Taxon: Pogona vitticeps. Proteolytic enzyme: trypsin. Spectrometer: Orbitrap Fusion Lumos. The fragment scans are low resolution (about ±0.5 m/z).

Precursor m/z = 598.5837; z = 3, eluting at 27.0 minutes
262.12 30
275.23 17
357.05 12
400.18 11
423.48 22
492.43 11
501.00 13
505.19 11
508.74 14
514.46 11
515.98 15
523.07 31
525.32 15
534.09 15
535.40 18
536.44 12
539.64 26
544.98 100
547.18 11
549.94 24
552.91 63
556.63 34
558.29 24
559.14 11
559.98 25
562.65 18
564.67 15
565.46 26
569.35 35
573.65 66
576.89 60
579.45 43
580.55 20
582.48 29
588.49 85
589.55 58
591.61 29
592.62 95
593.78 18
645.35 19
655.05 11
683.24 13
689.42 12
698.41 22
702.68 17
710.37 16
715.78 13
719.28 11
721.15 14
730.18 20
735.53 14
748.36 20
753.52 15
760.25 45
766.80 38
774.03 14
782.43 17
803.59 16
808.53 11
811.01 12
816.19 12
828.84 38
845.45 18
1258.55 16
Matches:
- HHDDGSMSAEGRHDSR (prob. 0.99)
Elemental formula: C68H104N28O28S
Precursor mass error: -0.2 ppm
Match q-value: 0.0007
From protein: Osteopontin (SPP1, A0A6J0TX30)
Residues: 24-39
Taxon: Pogona vitticeps
Stretches of unproven order: G5-S6, M7-G11, H13-D14, S15-R16
Peaks accounted for:
* 262.12 = y2+
* 514.46 = y4+
* 573.65 = y10++
* 645.35 = y12++
* 702.68 = y13++
* 760.25 = y14++
* 828.84 = y15++
* 552.91 = y15+++
* 275.23 = b2+
* 505.19 = b4+
* 562.65 = b11++
* 766.80 = b14++
* 710.37 = y6-NH3+
* 525.32 = b10-H2O++
* 534.09 = b10++ or a5+
* 592.62 = parent-H2O+++